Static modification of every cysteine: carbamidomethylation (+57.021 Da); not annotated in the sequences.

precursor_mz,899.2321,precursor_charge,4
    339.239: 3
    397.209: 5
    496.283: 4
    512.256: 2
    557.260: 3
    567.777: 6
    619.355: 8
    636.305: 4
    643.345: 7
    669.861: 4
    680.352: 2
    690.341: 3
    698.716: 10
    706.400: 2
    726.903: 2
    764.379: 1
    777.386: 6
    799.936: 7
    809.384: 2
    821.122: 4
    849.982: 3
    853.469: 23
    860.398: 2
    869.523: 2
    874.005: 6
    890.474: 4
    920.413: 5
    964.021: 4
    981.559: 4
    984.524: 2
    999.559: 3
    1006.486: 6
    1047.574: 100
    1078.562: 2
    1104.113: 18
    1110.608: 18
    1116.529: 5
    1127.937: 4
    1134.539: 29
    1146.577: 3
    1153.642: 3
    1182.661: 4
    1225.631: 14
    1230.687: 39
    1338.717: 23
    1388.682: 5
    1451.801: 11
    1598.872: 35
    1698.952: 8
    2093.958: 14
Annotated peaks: 397.209 -> internal IPAD; 567.777 -> b10++; 619.355 -> y5; 636.305 -> b12-NH3++; 643.345 -> internal PADLVF; 669.861 -> y11++; 698.716 -> y18+++; 799.936 -> y13++; 853.469 -> y7; 981.559 -> y8; 1006.486 -> b9; 1047.574 -> y18++; 1104.113 -> y19++; 1110.608 -> y9; 1116.529 -> b10-H2O; 1134.539 -> b10; 1153.642 -> y20++; 1225.631 -> y10; 1230.687 -> y22++; 1338.717 -> y11; 1451.801 -> y12; 1598.872 -> y13
First choice: ITFSEKGNEQPGVIPADLVFIIDEKPHPVFTR 90%
PTMs: none; Molecular formula: C166H257N41O48; Calculated monoisotopic mass: 3592.8930 Da; Share of listed intensity explained: 78%; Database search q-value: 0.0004; Measured neutral mass: 3592.899 Da; Order not fixed by the main ion series: I1-E9, P11-G12, P15-V19, P26-H27, P28-R32

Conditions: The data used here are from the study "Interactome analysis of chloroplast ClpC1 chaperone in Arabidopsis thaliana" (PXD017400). Sample origin: Arabidopsis thaliana. Sample conditions: material: rosette leaf, StrepTactin affinity eluate. Proteolytic enzyme: trypsin. The measurements were made on Q Exactive.